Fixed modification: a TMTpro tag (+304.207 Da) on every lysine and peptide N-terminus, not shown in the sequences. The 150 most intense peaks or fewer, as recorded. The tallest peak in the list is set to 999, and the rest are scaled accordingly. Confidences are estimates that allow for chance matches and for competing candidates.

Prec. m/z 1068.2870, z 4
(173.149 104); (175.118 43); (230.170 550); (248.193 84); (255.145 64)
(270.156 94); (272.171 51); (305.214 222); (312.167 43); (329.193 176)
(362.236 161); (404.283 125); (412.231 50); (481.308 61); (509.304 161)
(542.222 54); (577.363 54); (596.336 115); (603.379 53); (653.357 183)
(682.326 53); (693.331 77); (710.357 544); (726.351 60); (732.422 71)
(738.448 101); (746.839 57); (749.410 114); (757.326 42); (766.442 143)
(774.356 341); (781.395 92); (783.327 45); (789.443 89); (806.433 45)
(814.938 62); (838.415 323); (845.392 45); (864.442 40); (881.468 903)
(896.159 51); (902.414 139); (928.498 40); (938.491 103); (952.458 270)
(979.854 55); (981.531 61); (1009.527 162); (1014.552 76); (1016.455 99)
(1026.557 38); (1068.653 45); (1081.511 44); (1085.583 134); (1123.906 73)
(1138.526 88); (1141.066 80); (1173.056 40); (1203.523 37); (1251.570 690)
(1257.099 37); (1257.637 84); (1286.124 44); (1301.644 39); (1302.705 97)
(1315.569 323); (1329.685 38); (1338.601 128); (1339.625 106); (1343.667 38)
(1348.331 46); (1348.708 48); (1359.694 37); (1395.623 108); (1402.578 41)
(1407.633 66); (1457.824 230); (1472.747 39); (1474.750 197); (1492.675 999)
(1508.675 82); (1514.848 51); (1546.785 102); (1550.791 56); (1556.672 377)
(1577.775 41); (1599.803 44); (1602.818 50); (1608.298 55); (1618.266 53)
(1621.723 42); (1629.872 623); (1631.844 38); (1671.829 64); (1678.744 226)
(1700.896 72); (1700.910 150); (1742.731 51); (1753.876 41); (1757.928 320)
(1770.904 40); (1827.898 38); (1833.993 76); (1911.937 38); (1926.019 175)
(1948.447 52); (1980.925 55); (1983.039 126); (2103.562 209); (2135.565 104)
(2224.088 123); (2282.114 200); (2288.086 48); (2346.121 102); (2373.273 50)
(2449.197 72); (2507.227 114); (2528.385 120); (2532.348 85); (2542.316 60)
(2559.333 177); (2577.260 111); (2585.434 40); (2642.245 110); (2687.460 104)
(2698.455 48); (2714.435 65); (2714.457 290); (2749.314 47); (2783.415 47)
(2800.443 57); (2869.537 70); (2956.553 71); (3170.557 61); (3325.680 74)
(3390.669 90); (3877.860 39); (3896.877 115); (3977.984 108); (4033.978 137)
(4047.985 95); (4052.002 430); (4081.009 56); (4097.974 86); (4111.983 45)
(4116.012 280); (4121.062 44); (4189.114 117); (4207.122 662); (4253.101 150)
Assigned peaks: none
Possible peptides: none found

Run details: Taxonomy: Mus musculus. The sample: strain: C57BL/6J; genotype: wild type; mixed in run: ages 6, 15, 24 and 30 months. The digesting enzyme was trypsin. MS instrument: Orbitrap Fusion Lumos.